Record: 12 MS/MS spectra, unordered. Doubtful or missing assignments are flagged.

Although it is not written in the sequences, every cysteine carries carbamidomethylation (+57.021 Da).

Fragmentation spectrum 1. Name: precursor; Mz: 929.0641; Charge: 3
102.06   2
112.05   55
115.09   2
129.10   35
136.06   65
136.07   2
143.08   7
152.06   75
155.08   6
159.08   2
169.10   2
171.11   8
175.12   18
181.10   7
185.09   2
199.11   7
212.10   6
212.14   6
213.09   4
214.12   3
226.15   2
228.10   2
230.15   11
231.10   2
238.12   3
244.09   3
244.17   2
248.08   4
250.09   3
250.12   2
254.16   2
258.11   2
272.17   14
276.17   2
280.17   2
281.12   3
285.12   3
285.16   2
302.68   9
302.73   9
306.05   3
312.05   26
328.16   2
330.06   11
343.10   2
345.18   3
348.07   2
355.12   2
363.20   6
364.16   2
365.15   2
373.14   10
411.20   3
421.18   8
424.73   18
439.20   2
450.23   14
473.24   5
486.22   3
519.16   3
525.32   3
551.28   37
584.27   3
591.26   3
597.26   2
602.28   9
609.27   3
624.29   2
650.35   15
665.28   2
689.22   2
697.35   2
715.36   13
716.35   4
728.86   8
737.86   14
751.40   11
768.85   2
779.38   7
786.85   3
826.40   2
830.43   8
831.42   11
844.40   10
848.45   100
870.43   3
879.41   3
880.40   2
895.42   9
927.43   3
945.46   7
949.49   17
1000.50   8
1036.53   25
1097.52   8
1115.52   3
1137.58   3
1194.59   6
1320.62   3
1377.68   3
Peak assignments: immonium E = 102.06, int(PG) = 155.08, int(GT) = 159.08, int(TP-CO) = 171.11, y1 = 175.12, int(TP-H2O) = 181.10, int(TP) = 199.11, int(PGG) = 212.10, b2-H2O = 212.14, int(ET-H2O) = 213.09, b2 = 230.15, int(ET) = 231.10, int(DGA) = 244.09, int(GAE) = 258.11, y2 = 276.17, b3 = 345.18, y3 = 363.20, int(DGAE) = 373.14, y8^2+ = 424.73, y4 = 450.23, b5 = 473.24, y5 = 551.28, b6-H2O = 584.27, b6 = 602.28, y6 = 650.35, b7-H2O = 697.35, b7 = 715.36, y16-H3PO4^2+ = 737.86, y7 = 751.40, y16^2+ = 786.85, b8-H2O = 826.40, y8-H2O = 830.43, y8-NH3 = 831.42, b8 = 844.40, y8 = 848.45, b9-H2O = 927.43, b9 = 945.46, y9 = 949.49, y10 = 1036.53, b11-H3PO4 = 1115.52, y11 = 1137.58, y12 = 1194.59, y15-H3PO4 = 1377.68
Top hit: TKDGAEIETST[+79.9663]PGGS[+79.9663]GTSTPTVTSSTR, toss-up; TKDGAEIETS[+79.9663]TPGGS[+79.9663]GTSTPTVTSSTR, long shot
From protein: Protein pxr-1 (pxr-1, Q7SHT5)
Protein positions: 314-340
Precursor neutral mass: 2784.170 Da

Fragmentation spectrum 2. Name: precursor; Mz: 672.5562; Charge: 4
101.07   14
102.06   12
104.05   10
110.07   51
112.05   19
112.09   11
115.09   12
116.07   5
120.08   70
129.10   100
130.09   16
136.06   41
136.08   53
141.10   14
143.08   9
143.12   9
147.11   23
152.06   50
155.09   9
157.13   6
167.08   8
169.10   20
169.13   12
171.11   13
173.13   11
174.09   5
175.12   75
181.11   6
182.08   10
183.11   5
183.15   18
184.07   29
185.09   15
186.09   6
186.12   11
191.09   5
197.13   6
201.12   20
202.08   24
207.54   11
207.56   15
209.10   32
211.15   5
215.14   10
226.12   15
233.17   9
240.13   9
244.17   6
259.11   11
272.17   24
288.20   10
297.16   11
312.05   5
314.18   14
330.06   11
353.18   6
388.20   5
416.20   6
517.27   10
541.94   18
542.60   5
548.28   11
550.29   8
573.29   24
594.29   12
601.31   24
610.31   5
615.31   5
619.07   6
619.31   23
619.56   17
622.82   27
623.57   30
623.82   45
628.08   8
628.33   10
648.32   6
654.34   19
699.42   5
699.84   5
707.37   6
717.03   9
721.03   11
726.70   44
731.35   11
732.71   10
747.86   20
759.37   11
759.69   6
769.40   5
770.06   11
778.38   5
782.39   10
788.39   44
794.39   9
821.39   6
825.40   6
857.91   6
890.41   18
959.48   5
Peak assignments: immonium E = 102.06, immonium M = 104.05, immonium R-NH3 = 112.09, b2-NH3 = 169.10, y1 = 175.12, b2 = 186.12, b3-NH3 = 226.12, b4-NH3 = 297.16, b4 = 314.18, y10^2+ = 573.29, y13-H3PO4^2+ = 699.84, y8 = 890.41
Top hit: KGGAPS[+79.9663]LAADSRPSS[+79.9663]VRPEAAMSER, long shot; KGGAPS[+79.9663]LAADSRPS[+79.9663]SVRPEAAMSER, long shot; KGGAPSLAADS[+79.9663]RPSS[+79.9663]VRPEAAMSER, long shot; KGGAPS[+79.9663]LAADS[+79.9663]RPSSVRPEAAMSER, long shot
Precursor neutral mass: 2686.196 Da

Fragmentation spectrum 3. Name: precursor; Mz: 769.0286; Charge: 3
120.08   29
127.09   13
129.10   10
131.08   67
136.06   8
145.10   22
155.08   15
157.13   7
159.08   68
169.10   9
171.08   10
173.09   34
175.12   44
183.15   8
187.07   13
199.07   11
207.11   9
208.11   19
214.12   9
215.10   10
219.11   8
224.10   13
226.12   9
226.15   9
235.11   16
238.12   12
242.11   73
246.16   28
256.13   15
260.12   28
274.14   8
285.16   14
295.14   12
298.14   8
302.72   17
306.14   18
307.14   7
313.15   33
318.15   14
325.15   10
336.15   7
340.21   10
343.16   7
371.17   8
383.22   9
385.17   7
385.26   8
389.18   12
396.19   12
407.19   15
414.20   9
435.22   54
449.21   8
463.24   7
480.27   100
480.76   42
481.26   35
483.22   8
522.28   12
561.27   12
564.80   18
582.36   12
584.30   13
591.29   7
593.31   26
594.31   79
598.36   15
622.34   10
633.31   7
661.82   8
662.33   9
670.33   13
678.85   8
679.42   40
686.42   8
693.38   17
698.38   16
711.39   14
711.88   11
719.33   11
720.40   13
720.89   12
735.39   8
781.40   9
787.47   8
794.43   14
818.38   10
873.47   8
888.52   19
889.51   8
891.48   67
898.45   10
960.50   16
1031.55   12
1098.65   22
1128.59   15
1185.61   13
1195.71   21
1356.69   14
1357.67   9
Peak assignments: immonium F = 120.08, int(GP-CO) = 127.09, a2 = 131.08, int(AT-CO) = 145.10, int(GP) = 155.08, b2 = 159.08, int(PA) = 169.10, int(AT) = 173.09, y1 = 175.12, int(SF-CO) = 207.11, int(VN) = 214.12, int(FA) = 219.11, int(GPA) = 226.12, int(SF) = 235.11, int(PAS-H2O) = 238.12, b3-H2O = 242.11, y2 = 246.16, int(PAS) = 256.13, b3 = 260.12, int(IGN) = 285.16, int(SFA) = 306.14, b4-H2O = 313.15, y3 = 383.22, b5-H3PO4 = 414.20, y4-NH3 = 463.24, y4 = 480.27, y9-H2O^2+ = 480.76, y11-H2O^2+ = 564.80, y12-H2O^2+ = 593.31, y5 = 594.31, y14-H2O^2+ = 678.85, y6 = 693.38, b8-H3PO4 = 719.33, y15-H2O^2+ = 735.39, y7 = 794.43, y8-H2O = 873.47, y8 = 891.48, y9-H2O = 960.50, y10-H2O = 1031.55, y11-H2O = 1128.59, y12-H2O = 1185.61, y14-H2O = 1356.69, y14-NH3 = 1357.67
Top hit: SATAT[+79.9663]SFAIGNGPASPTVNPHAR at M+1, very likely
Molecular formula: C95H151N30O35P
Intensity explained: 60%
Precursor neutral mass: 2304.064 Da (M+1 peak)

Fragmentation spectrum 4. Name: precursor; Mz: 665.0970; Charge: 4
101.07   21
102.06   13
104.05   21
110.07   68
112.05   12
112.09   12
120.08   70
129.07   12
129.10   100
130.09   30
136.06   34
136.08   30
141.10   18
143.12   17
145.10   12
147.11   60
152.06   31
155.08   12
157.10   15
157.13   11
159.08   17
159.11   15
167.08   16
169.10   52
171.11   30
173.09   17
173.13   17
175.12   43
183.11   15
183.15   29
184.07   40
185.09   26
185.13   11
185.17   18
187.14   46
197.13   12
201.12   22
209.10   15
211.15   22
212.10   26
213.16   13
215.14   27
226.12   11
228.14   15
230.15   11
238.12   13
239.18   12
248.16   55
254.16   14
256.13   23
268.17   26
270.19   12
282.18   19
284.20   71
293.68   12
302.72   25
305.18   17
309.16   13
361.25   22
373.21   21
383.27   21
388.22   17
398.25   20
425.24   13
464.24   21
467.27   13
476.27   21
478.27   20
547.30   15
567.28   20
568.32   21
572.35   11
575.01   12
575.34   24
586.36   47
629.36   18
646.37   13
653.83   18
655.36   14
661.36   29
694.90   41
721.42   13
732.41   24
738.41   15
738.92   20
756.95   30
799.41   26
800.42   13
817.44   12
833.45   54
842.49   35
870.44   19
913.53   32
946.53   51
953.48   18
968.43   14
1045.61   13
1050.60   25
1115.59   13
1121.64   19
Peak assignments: immonium Q = 101.07, immonium H = 110.07, immonium R-NH3 = 112.09, y1-H2O = 129.10, y1-NH3 = 130.09, y1 = 147.11, int(AGP) = 226.12, y2-H2O = 230.15, int(SPA-H2O) = 238.12, y2 = 248.16, int(SPA) = 256.13, int(PAV) = 268.17, b2 = 270.19, y3 = 361.25, int(ATLS) = 373.21, b3 = 398.25, int(PVID) = 425.24, b4-H3PO4 = 467.27, y4 = 476.27, int(PAVAHA) = 547.30, b5-H3PO4 = 568.32, y13^2+ = 646.37, b6-H3PO4 = 655.36, y14^2+ = 694.90, y15^2+ = 738.41, y15^2+ 13C = 738.92, b8-H3PO4 = 799.41, y8 = 842.49, b9-H3PO4 = 870.44, y9 = 913.53, b9 = 968.43, y10 = 1050.60, y11 = 1121.64
Top hit: RIQS[+79.9663]TSSGATLSPAVAHAGPVIDITK, toss-up; RIQSTSS[+79.9663]GATLSPAVAHAGPVIDITK, long shot; RIQSTS[+79.9663]SGATLSPAVAHAGPVIDITK, long shot; RIQST[+79.9663]SSGATLSPAVAHAGPVIDITK, long shot
From protein: Phosphoglycerate mutase family domain-containing protein (NCU01845, V5IN65)
Protein positions: 372-397
Precursor neutral mass: 2656.359 Da

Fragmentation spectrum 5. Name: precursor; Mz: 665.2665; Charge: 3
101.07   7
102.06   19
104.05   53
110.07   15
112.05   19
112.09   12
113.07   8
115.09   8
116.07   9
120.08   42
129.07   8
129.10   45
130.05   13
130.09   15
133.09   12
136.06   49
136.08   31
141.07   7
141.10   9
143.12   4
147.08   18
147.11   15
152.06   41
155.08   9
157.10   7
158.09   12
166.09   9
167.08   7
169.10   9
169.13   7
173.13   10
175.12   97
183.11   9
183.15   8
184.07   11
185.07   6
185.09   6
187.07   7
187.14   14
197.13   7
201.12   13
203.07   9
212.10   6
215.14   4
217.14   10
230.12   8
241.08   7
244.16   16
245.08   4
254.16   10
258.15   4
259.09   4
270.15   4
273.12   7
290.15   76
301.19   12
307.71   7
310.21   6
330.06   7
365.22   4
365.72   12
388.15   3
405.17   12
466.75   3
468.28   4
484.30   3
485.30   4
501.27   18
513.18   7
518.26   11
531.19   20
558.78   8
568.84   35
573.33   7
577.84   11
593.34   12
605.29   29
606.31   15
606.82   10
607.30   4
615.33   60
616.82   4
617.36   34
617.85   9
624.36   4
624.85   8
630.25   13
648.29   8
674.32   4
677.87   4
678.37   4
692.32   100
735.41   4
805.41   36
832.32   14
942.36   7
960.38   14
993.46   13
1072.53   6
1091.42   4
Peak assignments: immonium M = 104.05, immonium R-NH3 = 112.09, b2-H3PO4 = 141.07, y1-NH3 = 158.09, y1 = 175.12, y2-NH3 = 273.12, y2 = 290.15, y3-NH3 = 388.15, y3 = 405.17, y4 = 518.26, b6-H3PO4 = 531.19, y5 = 605.29, b7-H3PO4 = 630.25, y6-H2O = 674.32, y6 = 692.32, y7 = 805.41, b9-H3PO4 = 832.32, b11-H3PO4 = 960.38, y9 = 993.46, b12-H3PO4 = 1091.42
Top hit: AS[+79.9663]MSGDVSDAGMISSLDDR, toss-up; ASMS[+79.9663]GDVSDAGMISSLDDR, toss-up
From protein: Rho GTPase activator (NCU00196, U9W393)
Protein positions: 758-776
Precursor neutral mass: 1992.778 Da

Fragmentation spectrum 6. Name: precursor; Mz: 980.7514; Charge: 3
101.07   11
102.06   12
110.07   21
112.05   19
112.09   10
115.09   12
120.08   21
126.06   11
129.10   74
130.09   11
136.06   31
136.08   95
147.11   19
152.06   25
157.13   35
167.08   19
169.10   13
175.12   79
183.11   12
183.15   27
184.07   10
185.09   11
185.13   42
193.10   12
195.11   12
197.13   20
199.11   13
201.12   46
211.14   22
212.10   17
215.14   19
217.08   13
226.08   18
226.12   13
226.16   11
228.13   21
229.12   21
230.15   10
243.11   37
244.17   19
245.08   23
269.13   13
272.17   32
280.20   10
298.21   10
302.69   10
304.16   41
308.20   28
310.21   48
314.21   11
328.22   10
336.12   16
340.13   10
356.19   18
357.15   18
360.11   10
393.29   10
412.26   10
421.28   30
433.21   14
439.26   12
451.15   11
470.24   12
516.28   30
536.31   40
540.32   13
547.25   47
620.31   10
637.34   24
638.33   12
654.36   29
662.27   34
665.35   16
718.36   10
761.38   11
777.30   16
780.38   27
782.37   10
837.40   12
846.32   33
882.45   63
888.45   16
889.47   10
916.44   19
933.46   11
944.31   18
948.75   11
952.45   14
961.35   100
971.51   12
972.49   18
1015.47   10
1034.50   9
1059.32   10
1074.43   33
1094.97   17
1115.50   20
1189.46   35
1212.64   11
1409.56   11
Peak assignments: immonium Q = 101.07, immonium E = 102.06, immonium R-NH3 = 112.09, immonium Y = 136.08, a2 = 157.13, y1 = 175.12, b2 = 185.13, b3-H2O = 280.20, b3 = 298.21, y2 = 304.16, int(PPL) = 308.20, int(DGY) = 336.12, int(INQ) = 356.19, int(NQN) = 357.15, int(DED) = 360.11, b4 = 412.26, int(PPLI) = 421.28, y3 = 433.21, int(PLID) = 439.26, int(DGYD) = 451.15, int(INQN) = 470.24, int(PPLID) = 536.31, b5 = 540.32, y4 = 547.25, b6-NH3 = 637.34, b6 = 654.36, y5 = 662.27, int(PPLIDE) = 665.35, y6 = 777.30, y7-H3PO4 = 846.32, y7 = 944.31, y8-H3PO4 = 961.35, y8 = 1059.32, y9-H3PO4 = 1074.43, y19-H3PO4^2+ = 1094.97, y10-H3PO4 = 1189.46, y12-H3PO4 = 1409.56
Top hit: AIINQNPPLIDEDGYDIDS[+79.9663]DDNEER, near certain
Molecular formula: C119H183N32O53P
Intensity explained: 46%
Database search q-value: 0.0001
From protein: Transcriptional regulatory protein RXT2 N-terminal domain-containing protein (NCU05979, Q7S217)
Protein positions: 76-100
Precursor neutral mass: 2939.232 Da

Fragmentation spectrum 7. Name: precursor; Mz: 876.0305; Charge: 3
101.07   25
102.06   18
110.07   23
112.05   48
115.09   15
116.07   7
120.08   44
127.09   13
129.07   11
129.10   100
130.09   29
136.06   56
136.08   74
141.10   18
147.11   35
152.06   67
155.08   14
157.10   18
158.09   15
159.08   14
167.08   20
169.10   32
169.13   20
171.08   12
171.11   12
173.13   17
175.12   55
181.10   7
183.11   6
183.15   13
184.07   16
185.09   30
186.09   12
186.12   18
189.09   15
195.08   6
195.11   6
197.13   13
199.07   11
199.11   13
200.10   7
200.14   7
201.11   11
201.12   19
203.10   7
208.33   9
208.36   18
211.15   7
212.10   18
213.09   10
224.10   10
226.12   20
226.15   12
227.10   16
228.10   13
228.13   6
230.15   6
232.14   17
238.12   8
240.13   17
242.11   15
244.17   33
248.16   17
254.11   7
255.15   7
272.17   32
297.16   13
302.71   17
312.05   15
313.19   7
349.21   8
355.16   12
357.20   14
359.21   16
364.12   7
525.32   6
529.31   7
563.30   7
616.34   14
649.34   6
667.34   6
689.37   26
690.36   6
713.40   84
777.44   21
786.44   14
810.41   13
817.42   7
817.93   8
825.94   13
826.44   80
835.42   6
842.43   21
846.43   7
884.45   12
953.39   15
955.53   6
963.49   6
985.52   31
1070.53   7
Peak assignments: immonium E = 102.06, immonium Y = 136.08, y1-NH3 = 158.09, b2-NH3 = 169.10, y1 = 175.12, b2 = 186.12, int(PSG-H2O) = 224.10, y4-NH3^2+ = 228.13, int(PSG) = 242.11, b3-H2O = 255.15, y2 = 272.17, y7^2+ = 357.20, y3 = 359.21, y5 = 529.31, y6 = 616.34, y7 = 713.40, y8 = 842.43, b9 = 953.39, y9 = 955.53
Top hit: KGSEYDGSEY[+79.9663]GSESDLEPSGLSPR, long shot; KGSEYDGSEYGSES[+79.9663]DLEPSGLSPR, long shot; KGSEYDGSEYGS[+79.9663]ESDLEPSGLSPR, long shot
From protein: Uncharacterized protein (NCU01277, Q7S7B5)
Protein positions: 163-186
Precursor neutral mass: 2625.070 Da

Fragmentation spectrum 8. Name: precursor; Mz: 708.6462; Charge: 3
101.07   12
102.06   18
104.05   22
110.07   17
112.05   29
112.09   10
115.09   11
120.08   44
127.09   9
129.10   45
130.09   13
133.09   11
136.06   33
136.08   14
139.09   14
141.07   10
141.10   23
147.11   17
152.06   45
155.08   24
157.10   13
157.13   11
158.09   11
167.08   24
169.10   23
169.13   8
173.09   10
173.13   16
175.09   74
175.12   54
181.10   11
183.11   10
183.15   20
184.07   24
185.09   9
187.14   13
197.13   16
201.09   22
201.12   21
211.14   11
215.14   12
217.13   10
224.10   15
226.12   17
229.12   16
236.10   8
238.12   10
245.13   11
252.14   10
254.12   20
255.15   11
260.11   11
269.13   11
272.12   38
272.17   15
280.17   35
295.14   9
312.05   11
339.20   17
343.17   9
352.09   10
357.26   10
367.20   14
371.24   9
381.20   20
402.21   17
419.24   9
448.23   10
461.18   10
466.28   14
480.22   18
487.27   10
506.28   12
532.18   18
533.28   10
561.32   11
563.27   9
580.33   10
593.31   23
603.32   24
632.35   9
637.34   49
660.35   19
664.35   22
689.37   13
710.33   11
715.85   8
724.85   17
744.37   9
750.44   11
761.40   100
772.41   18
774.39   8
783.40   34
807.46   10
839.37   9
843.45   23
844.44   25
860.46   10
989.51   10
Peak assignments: immonium M = 104.05, immonium R-NH3 = 112.09, immonium F = 120.08, y1-NH3 = 158.09, a2 = 173.13, y1 = 175.12, b2-H2O = 183.11, b2 = 201.12, y2-NH3 = 245.13, b4-H3PO4 = 367.20, y4 = 480.22, y10^2+ = 603.32, y13-H3PO4^2+ = 724.85, y7 = 839.37
Top hit: ISS[+79.9663]PLSSS[+79.9663]PIRPFDSMSR, toss-up; ISS[+79.9663]PLS[+79.9663]SSPIRPFDSMSR, long shot; ISS[+79.9663]PLSS[+79.9663]SPIRPFDSMSR, long shot
From protein: Uncharacterized protein (NCU04300, Q7S7N8)
Protein positions: 83-100
Precursor neutral mass: 2122.917 Da

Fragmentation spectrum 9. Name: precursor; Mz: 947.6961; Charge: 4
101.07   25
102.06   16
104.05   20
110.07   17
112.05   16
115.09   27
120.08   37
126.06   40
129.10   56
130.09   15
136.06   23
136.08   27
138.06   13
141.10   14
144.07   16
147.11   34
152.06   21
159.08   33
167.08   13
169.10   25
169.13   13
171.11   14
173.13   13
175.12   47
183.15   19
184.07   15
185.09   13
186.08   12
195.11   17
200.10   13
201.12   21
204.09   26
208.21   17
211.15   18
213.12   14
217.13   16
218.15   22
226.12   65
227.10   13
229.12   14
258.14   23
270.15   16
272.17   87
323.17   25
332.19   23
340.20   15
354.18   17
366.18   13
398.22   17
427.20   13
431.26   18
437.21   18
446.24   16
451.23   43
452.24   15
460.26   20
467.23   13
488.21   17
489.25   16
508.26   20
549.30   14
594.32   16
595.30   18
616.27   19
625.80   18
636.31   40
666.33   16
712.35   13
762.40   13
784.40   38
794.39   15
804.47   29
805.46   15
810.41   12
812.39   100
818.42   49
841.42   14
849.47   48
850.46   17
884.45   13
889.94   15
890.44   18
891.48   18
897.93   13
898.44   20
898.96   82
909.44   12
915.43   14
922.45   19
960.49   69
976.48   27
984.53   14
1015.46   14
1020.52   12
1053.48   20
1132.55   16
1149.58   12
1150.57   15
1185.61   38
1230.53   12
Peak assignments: immonium Q = 101.07, immonium E = 102.06, immonium M = 104.05, y1-H2O = 129.10, y1-NH3 = 130.09, immonium Y = 136.08, y1 = 147.11, b2 = 159.08, y2-NH3 = 201.12, y2 = 218.15, b3 = 258.14, y3 = 332.19, y4 = 431.26, b6 = 549.30, y5 = 594.32, y7 = 804.47, y8 = 891.48, y17^2+ = 897.93, y9 = 1020.52, y10-NH3 = 1132.55, y10 = 1149.58
Top hit: SAVPPPMTAAQQMPPPQS[+79.9663]PEMASGAVEESPLYVNAK, toss-up; SAVPPPMT[+79.9663]AAQQMPPPQSPEMASGAVEESPLYVNAK, long shot
From protein: Transcriptional activator HAP2 (NCU03033, Q7SGY4)
Protein positions: 163-198
Precursor neutral mass: 3786.755 Da

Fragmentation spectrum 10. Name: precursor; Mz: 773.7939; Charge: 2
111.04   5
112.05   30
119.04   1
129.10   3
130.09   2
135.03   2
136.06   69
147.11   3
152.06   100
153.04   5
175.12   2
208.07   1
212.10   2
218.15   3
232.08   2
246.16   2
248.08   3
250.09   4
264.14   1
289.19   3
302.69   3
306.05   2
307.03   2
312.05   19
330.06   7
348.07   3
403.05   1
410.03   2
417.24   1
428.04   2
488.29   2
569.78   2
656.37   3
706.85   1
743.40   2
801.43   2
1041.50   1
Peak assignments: y1-H2O = 129.10, y1-NH3 = 130.09, y1 = 147.11, y2 = 218.15, y3 = 289.19, y4 = 417.24, y5 = 488.29, y12-H3PO4^2+ = 569.78, y7 = 656.37, y8 = 743.40, y11-H3PO4 = 1041.50
Top hit: [+42.0106]-ST[+79.9663]PNS[+79.9663]DSPAAQAAK, toss-up; [+42.0106]-S[+79.9663]TPNS[+79.9663]DSPAAQAAK, long shot; [+42.0106]-ST[+79.9663]PNSDS[+79.9663]PAAQAAK, long shot
From protein: Cystathionine beta-lyase (met-2, Q1K8G0)
Protein positions: 2-15
Precursor neutral mass: 1545.573 Da

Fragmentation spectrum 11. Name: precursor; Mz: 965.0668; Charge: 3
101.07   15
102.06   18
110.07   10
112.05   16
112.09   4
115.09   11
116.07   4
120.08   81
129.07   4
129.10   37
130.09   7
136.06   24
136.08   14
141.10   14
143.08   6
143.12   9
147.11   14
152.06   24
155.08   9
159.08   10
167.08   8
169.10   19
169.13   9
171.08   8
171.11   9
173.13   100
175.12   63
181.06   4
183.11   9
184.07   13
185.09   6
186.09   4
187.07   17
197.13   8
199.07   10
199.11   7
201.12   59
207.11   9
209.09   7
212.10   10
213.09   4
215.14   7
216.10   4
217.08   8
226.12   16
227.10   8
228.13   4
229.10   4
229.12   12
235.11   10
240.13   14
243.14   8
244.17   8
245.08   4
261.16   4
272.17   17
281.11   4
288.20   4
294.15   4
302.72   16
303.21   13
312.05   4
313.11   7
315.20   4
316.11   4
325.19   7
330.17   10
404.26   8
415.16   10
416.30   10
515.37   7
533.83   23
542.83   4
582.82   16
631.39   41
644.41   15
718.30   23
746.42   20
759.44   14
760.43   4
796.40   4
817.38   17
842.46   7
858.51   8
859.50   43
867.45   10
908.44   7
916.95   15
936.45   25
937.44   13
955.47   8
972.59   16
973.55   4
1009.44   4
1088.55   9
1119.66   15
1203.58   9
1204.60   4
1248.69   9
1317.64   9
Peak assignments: immonium Q = 101.07, immonium E = 102.06, immonium R-NH3 = 112.09, immonium F = 120.08, a2 = 173.13, y1 = 175.12, b2-H2O = 183.11, b2 = 201.12, y2 = 303.21, b3 = 330.17, y3 = 416.30, y4 = 515.37, y5 = 644.41, y6 = 759.44, y7 = 858.51, y8 = 973.55, y18-NH3^2+ = 1009.44, y9 = 1088.55, y10 = 1203.58, y11 = 1317.64
Top hit: SLESS[+79.9663]FQSDGDDDLNDDDVDEVIKR, toss-up; SLES[+79.9663]SFQSDGDDDLNDDDVDEVIKR, long shot; SLESSFQS[+79.9663]DGDDDLNDDDVDEVIKR, long shot
From protein: DNA 3'-5' helicase (NCU06438, Q7RYX9)
Protein positions: 34-58
Precursor neutral mass: 2892.179 Da

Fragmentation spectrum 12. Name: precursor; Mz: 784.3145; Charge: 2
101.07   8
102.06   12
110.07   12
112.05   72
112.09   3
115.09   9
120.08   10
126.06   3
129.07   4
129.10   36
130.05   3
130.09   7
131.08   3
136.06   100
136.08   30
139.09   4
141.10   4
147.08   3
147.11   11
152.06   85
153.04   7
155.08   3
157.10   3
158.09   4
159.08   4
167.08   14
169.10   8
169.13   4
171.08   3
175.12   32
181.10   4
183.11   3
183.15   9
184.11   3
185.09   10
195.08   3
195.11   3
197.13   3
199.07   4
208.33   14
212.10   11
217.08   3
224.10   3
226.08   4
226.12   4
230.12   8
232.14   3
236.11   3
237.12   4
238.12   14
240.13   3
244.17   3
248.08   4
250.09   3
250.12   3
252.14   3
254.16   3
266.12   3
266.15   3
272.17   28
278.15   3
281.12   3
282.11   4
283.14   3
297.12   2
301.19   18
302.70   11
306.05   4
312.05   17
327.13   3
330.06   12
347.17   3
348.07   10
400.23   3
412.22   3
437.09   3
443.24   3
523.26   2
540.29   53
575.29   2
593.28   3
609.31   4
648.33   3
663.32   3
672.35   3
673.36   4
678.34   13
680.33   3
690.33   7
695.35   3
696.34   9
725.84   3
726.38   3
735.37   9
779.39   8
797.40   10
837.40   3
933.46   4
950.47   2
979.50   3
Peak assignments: a2 = 101.07, immonium R-NH3 = 112.09, b2 = 129.07, immonium Y = 136.08, y1-NH3 = 158.09, y1 = 175.12, b3-H2O = 212.10, b3 = 230.12, y2 = 232.14, y4 = 443.24, y5-NH3 = 523.26, y5 = 540.29, b6-H3PO4 = 575.29, y6-H3PO4 = 609.31, y7-H3PO4 = 696.34, y8-H3PO4 = 797.40
Top hit: AGTYS[+79.9663]LTSS[+79.9663]PPNGR, very likely; AGTYS[+79.9663]LTS[+79.9663]SPPNGR, long shot
Molecular formula: C59H96N18O28P2
Intensity explained: 20%
From protein: Ser/arg-related nuclear matrix protein (NCU03758, Q1K7B6)
Protein positions: 579-592
Precursor neutral mass: 1566.614 Da

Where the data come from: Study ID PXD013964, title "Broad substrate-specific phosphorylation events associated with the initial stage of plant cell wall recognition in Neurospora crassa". This sample is of Neurospora crassa origin. Protein digestion was performed with trypsin. Measured on Q Exactive.